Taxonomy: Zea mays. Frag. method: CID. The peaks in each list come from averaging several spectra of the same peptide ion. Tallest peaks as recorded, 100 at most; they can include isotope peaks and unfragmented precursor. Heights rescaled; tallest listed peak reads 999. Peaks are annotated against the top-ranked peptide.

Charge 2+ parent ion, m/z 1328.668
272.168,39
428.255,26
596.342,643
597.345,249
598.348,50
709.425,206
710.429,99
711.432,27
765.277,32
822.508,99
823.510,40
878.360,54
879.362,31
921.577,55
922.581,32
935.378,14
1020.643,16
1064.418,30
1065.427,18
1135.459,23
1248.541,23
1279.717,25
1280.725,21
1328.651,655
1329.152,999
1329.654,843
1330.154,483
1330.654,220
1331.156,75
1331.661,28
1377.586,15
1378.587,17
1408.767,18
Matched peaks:
272.168 → y2
428.255 → y4
596.342 → y6
597.345 → y6 isotope
598.348 → y6 2nd isotope
709.425 → y7
710.429 → y7 isotope
711.432 → y7 2nd isotope
765.277 → b7
822.508 → y8
823.510 → y8 isotope
878.360 → b8
879.362 → b8 isotope
921.577 → y9
922.581 → y9 isotope
935.378 → b9
1020.643 → y10
1064.418 → b10
1065.427 → b10 isotope
1135.459 → b11
1248.541 → b12
1279.717 → y13
1280.725 → y13 isotope
1328.651 → precursor++
1329.152 → precursor++ isotope
1329.654 → precursor++ 2nd isotope
1330.154 → precursor++ 3rd isotope
1377.586 → b13
1378.587 → b13 isotope
1408.767 → y14
Peptide: GFMGDEQLGEALEGSDVVIIPAGVPR
ID confidence: firm, 99%
Modifications: none
Elemental formula: C116H186N30O39S
Explained intensity: 94%
Order not fixed by the main ion series: G1-Q7, G14-D16, P21-A22, G23-V24, P25-R26